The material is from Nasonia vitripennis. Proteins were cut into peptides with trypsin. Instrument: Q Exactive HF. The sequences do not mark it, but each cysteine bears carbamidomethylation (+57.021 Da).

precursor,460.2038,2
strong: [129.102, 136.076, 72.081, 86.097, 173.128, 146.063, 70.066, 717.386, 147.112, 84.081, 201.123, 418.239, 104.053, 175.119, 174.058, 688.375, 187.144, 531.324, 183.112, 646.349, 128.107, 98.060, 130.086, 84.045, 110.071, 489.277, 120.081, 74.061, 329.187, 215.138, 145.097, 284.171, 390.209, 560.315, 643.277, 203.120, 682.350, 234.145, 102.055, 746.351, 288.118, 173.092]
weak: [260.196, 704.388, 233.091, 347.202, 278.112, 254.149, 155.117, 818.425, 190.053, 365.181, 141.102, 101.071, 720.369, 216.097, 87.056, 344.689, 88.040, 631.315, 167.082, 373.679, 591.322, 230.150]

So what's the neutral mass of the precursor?
Mass (neutral) 918.393 Da, computed as (m/z − 1.00728) × 2.

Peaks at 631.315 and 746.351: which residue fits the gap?
The separation is 115.036, consistent with aspartate (D) at residue mass 115.027.

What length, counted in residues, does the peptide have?
7 amino acid residues.

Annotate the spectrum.
y1 at 147.112, y2 at 284.171, y5 at 631.315, y6 at 746.351, y6^2 at 373.679, b1 at 174.058, y1-H2O at 129.102, y1-NH3 at 130.086, y6-CH4SO at 682.350, a1 at 146.063, immonium K-NH3 at 84.081, immonium L/I at 86.097, immonium D at 88.040, immonium M at 104.053, immonium H at 110.071

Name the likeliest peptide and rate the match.
(ac)-MDSM(ox)IHK
Reliability: 0.99
Probable second peptide in the scan: VTADIAATR (2+, m/z 459.26): y1 at 175.119, b2 at 201.123, y3 at 347.202, y4 at 418.239, y5 at 531.324, y6 at 646.349, y7 at 717.386